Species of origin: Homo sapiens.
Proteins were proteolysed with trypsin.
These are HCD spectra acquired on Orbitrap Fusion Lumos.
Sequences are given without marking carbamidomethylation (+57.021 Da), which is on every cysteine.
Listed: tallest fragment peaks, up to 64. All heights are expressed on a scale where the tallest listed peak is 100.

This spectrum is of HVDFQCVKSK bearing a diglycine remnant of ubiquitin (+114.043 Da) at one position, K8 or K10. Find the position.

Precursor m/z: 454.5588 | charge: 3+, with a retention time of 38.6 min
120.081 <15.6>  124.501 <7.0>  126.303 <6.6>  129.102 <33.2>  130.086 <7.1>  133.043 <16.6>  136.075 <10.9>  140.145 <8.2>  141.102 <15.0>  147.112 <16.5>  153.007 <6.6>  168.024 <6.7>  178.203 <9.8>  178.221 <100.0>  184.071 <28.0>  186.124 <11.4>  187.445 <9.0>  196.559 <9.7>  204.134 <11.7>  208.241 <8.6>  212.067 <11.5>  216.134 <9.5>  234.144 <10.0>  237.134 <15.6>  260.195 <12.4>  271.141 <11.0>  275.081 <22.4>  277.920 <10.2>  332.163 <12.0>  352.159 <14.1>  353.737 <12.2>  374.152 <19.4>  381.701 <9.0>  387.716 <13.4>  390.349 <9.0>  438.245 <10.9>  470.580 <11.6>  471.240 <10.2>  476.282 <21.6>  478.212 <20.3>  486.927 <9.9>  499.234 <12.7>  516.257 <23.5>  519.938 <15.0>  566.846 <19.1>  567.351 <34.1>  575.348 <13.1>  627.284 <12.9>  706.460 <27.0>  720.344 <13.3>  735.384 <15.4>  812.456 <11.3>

K8 is the site: HVDFQCVK(gg)SK. y1 at 147.112 and y2 at 234.144 can be matched with the modification on K8, but not with it on K10.

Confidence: 0.99
Peak assignments: 120.08 = immonium F, 129.10 = y1-H2O, 130.09 = y1-NH3, 133.04 = immonium C(cam), 147.11 = y1, 216.13 = y2-H2O, 234.14 = y2, 237.13 = b2, 352.16 = b3, 476.28 = y3, 499.23 = b4, 575.35 = y4, 627.28 = b5, 735.38 = y5